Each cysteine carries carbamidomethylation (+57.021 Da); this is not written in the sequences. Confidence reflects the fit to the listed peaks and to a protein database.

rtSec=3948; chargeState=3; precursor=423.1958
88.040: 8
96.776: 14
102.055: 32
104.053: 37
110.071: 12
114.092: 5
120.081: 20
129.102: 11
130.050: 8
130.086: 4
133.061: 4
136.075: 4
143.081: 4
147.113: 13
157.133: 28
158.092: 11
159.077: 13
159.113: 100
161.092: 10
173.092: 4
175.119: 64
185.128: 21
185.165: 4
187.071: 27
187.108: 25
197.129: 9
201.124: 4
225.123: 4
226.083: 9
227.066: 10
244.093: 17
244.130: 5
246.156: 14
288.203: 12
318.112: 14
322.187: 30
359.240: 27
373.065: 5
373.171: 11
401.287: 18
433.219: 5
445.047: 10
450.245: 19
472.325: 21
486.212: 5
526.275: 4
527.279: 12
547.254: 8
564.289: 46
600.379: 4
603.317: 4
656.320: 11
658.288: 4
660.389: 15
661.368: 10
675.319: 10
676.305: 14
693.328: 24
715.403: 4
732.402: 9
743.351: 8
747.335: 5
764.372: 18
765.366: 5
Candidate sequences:
* SVGEMAENQFR (prob. 99%)
Monoisotopic mass: 1266.5663 Da; Error: -0.6 ppm; Backbone bonds with an ion: 9 of 10; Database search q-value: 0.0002; Source protein: DNA-directed RNA polymerase subunit beta (rpoB, P0A8V4); Neutral mass: 1266.566 Da
Explained peaks: {"a2": 159.113, "y1": 175.119, "y4": 564.289, "M immonium": 104.053, "E immonium": 102.055, "y2": 322.187, "internal GE": 187.071, "b2": 187.108, "y5": 693.328, "F immonium": 120.081, "y3": 450.245, "y6": 764.372, "internal EN": 244.093, "y5-NH3": 676.305, "internal GEM": 318.112, "internal GE-CO": 159.077, "y1-NH3": 158.092, "b4": 373.171, "y5-H2O": 675.319, "internal EN-H2O": 226.083, "y6-NH3": 747.335, "b3": 244.130, "y3-NH3": 433.219}

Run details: Organisms in this study: Escherichia coli and Bacillus subtilis subsp. subtilis 6051-HGW. Sample conditions: strain: K12; material: cells; medium: M9 minimal medium with glucose; treatment: glucose-2-13C labeling; dose: 0% 13C2 glucose (natural abundance). Protease used: trypsin. The spectra come from Q Exactive Plus, and fragmentation was by HCD.